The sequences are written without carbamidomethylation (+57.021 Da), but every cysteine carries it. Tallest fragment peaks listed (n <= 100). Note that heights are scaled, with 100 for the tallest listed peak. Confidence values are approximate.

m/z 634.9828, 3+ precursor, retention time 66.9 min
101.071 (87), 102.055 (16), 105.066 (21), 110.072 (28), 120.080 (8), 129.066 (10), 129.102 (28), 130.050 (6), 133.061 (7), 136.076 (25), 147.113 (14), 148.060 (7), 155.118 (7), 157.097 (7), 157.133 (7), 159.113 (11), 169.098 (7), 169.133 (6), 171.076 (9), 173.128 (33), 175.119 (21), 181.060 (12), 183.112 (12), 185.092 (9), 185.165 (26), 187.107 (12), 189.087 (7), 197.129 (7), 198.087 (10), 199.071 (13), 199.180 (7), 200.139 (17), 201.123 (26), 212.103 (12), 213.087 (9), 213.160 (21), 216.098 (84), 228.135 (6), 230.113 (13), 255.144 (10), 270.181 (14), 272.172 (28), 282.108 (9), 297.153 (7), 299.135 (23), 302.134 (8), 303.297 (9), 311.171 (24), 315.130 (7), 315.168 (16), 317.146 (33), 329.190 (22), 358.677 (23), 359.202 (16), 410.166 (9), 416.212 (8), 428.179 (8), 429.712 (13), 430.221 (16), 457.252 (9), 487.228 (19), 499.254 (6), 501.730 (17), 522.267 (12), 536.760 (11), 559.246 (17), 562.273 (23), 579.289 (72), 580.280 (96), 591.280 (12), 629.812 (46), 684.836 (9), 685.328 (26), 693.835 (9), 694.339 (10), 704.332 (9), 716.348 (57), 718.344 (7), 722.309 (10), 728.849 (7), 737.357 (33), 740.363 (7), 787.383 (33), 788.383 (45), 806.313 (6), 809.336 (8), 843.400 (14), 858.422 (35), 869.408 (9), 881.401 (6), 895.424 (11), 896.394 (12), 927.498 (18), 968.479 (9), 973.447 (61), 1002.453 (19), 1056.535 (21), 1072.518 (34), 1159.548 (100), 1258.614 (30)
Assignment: ISQTSQVSVDAAHGYSPR
Assignment confidence: very high
Mods: none; Precursor mass error: +1.8 ppm; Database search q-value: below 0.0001; Observed mass: 1901.927 Da
Peak labels: 175.119 -> y1; 272.172 -> y2; 359.202 -> y3; 522.267 -> y4; 579.289 -> y5; 716.348 -> y6; 358.677 -> y6++; 787.383 -> y7; 858.422 -> y8; 429.712 -> y8++; 973.447 -> y9; 487.228 -> y9++; 1072.518 -> y10; 536.760 -> y10++; 1159.548 -> y11; 580.280 -> y11++; 1258.614 -> y12; 629.812 -> y12++; 693.835 -> y13++; 737.357 -> y14++; 895.424 -> y17++; 201.123 -> b2; 255.144 -> y2-NH3; 684.836 -> y13-H2O++; 685.328 -> y13-NH3++; 728.849 -> y14-NH3++; 843.400 -> y16-NH3++; 183.112 -> b2-H2O; 311.171 -> b3-H2O; 499.254 -> b5-H2O; 173.128 -> a2; 157.097 -> int. SP-CO; 159.113 -> int. VS-CO; 169.098 -> int. VS-H2O; 171.076 -> int. TS-H2O; 185.092 -> int. SP; 187.107 -> int. VS; 189.087 -> int. TS; 198.087 -> int. SQ-H2O; 200.139 -> int. QV-CO; 212.103 -> int. QT-H2O; 216.098 -> int. SQ; 228.135 -> int. QV; 230.113 -> int. QT; 297.153 -> int. SQV-H2O; 299.135 -> int. SQT-H2O; 302.134 -> int. SVD; 315.168 -> int. SQV; 317.146 -> int. SQT; 416.212 -> int. TSQV; 101.071 -> immonium Q; 110.072 -> immonium H; 136.076 -> immonium Y; 694.339 -> y13++ M+1

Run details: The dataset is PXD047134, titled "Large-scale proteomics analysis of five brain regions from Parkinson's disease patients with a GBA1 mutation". Sample from Homo sapiens. Tissue lysed in 5% SDS, S-Trap digestion with trypsin, nanoUPLC C18 (T3 HSS) 150 min gradient, Q Exactive HFX, data-dependent acquisition Top20. Conditions of this sample: material: brain tissue; clinical group: idiopathic Parkinson's disease. Proteins were digested with trypsin. Precursors were fragmented using HCD.